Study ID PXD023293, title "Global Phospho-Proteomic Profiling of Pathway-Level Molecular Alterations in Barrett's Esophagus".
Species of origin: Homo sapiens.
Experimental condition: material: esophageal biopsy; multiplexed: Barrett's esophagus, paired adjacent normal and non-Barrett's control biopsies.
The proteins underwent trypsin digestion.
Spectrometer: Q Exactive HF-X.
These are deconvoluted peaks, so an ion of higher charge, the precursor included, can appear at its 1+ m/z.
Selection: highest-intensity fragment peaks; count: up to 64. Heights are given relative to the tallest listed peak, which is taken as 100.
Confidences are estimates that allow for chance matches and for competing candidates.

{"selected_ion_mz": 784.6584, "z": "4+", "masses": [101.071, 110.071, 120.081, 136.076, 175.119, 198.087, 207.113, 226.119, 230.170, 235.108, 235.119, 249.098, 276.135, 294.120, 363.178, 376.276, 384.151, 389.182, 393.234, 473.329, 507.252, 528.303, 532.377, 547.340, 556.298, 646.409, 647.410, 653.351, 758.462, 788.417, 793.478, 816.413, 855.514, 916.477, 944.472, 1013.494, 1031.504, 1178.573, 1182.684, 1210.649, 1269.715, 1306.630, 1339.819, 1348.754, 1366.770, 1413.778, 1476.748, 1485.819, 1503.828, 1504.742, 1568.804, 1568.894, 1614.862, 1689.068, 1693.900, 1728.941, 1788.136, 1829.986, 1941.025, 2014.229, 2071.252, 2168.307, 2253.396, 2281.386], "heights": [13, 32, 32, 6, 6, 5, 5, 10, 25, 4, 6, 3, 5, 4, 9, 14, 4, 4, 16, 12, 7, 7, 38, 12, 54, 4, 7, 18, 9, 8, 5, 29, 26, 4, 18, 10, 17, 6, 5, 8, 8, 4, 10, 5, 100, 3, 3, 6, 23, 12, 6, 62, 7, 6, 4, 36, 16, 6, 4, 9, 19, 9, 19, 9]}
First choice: [TMT6plex]-YYPYQSFQTPQHPSFLFQDK[TMT6plex]R 99%
Modifications: a TMT 6/10/11-plex tag on the N-terminus and a TMT 6/10/11-plex tag on K20
Elemental formula: C143[13C]8H213N33[15N]2O38
Calculated monoisotopic mass: 3134.6020 Da
Intensity explained: 68%
Source protein: Galectin-3-binding protein (LGALS3BP, Q08380)
Residues the ladder does not order: F15-Q18
Peak annotations:
- y1 +R, 175.119
- y2 +K[TMT6plex], 532.377
- y3 +D, 647.410
- y7, 1182.684
- y8 +S, 1269.715
- y9 +P, 1366.770
- y10 +H, 1503.828
- y12 +PQ, 1728.941
- y13 +T, 1829.986
- b1 +[TMT6plex]-Y, 393.234
- b2 +Y, 556.298
- b3 +P, 653.351
- b4 +Y, 816.413
- b5 +Q, 944.472
- b6 +S, 1031.504
- b7 +F, 1178.573
- b8 +Q, 1306.630
- b10 +TP, 1504.742
- y9-H2O, 1348.754
- y10-H2O, 1485.819
- y11-NH3, 1614.862
- y14-NH3, 1941.025
- b6-H2O, 1013.494
- a2, 528.303
- a4, 788.417
- a5, 916.477
- int. SF-CO, 207.113
- int. PQ, 226.119
- int. SF, 235.108
- int. HP, 235.119
- int. FQ, 276.135
- int. PQH, 363.178
- int. PYQ, 389.182
- imm(Q), 101.071
- imm(H), 110.071
- imm(F), 120.081
- imm(Y), 136.076
- whole tag, 230.170